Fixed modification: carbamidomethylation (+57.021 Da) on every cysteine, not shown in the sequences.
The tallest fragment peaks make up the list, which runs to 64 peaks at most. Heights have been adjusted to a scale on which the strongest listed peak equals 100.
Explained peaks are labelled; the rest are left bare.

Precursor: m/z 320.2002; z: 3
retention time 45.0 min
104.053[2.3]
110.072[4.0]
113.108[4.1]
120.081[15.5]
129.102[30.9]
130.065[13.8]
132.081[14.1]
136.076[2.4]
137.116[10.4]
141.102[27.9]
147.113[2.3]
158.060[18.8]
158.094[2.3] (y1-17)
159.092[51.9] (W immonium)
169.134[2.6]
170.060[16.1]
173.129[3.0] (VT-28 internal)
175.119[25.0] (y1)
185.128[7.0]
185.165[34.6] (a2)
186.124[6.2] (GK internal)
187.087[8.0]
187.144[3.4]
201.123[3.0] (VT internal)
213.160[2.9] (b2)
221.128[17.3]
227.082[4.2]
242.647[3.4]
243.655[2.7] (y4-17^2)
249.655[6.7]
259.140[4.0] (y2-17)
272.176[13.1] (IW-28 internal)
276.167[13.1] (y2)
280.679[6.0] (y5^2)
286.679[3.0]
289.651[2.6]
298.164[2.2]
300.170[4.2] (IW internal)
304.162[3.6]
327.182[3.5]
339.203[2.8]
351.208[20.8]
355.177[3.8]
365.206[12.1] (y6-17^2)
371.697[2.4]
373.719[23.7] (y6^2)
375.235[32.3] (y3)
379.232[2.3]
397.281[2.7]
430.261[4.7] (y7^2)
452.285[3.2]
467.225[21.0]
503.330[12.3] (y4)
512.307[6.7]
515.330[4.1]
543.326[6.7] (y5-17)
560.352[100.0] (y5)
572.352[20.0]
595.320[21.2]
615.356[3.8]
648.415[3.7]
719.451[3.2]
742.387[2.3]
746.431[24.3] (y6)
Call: VIWGKVTR [high, 99%]
Molecular formula: C45H75N13O10 | Calculated mass: 957.5760 Da | Precursor mass error: +2.9 ppm | Explained intensity: 52% | Bonds covered: 7 of 7 | Protein's organism: Homo sapiens | Residues the ladder does not order: none

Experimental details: The sample was taken from Homo sapiens. Recorded for this sample: material: prostate tissue, FFPE radical prostatectomy; extract: whole cell protein extract, FASP digest; method: super-SILAC spike-in, SAX fractionation, Q Exactive. The sample was digested using trypsin. Ions fragmented via HCD.